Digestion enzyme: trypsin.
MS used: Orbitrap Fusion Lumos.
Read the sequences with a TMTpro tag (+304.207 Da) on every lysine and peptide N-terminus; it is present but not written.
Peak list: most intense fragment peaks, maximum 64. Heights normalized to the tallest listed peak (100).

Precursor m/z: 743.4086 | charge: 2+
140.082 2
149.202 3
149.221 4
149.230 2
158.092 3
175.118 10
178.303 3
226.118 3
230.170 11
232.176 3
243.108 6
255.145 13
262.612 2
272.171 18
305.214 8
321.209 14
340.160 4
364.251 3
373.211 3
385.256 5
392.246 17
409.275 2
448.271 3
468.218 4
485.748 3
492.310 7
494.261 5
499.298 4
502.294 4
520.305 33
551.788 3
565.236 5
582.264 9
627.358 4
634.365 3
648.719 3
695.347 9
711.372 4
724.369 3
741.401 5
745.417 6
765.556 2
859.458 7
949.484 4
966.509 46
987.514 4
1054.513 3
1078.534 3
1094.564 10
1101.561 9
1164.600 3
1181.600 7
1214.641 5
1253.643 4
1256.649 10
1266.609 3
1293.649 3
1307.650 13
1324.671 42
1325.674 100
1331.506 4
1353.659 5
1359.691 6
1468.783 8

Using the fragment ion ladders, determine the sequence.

The uncharged mass of the precursor at m/z 743.4086 (2+) is 1484.803 Da.

y ions, from the C-terminus, starting at water plus a proton (19.018):
y1 175.118: +156.100 = R
y2 272.171: +97.053 = P
y3 385.256: +113.085 = L/I
y4 499.298: +114.042 = N
y5 627.358: +128.060 = Q
y6 741.401: +114.043 = N
y8 966.509: +225.108 = a gap that may be P + Q (this step gives no order)
y9 1094.564: +128.055 = Q
Step from the final y ion to the whole peptide (MH+): 391.25 = S with the terminal +304.21

b series | from N-terminus | start H+ (1.007):
b1 392.246: +391.239 = S with the terminal +304.21
b2 520.305: +128.059 = Q
b4 745.417: +225.112 = a gap that may be P + Q (this step gives no order)
b5 859.458: +114.041 = N
b6 987.514: +128.056 = Q
b7 1101.561: +114.047 = N
b8 1214.641: +113.080 = L/I
Step from the final b ion to the whole peptide (MH+ - H2O): 253.16 = a gap that may be P + R (this step gives no order)

Reading, N- to C-terminus: SQ(225.112 Da)NQNLPR (unresolved stretches are given as masses). L is written for L/I.

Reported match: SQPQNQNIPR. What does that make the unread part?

PQ accounts for the 225.112 gap (calc. 225.111).
Calculated mass 1484.802 Da; observed 1484.803 Da.

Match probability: 0.99
Peak identities: 158.092 y1-NH3 | 175.118 y1 | 255.145 y2-NH3 | 272.171 y2 | 305.214 cleaved tag | 340.160 internal PQN | 364.251 a1 | 385.256 y3 | 392.246 b1 | 468.218 internal QPQN | 492.310 a2 | 499.298 y4 | 502.294 b2-H2O | 520.305 b2 | 582.264 internal PQNQN | 627.358 y5 | 695.347 internal PQNQNI | 724.369 y6-NH3 | 741.401 y6 | 745.417 b4 | 859.458 b5 | 949.484 y8-NH3 | 966.509 y8 | 987.514 b6 | 1094.564 y9 | 1101.561 b7 | 1214.641 b8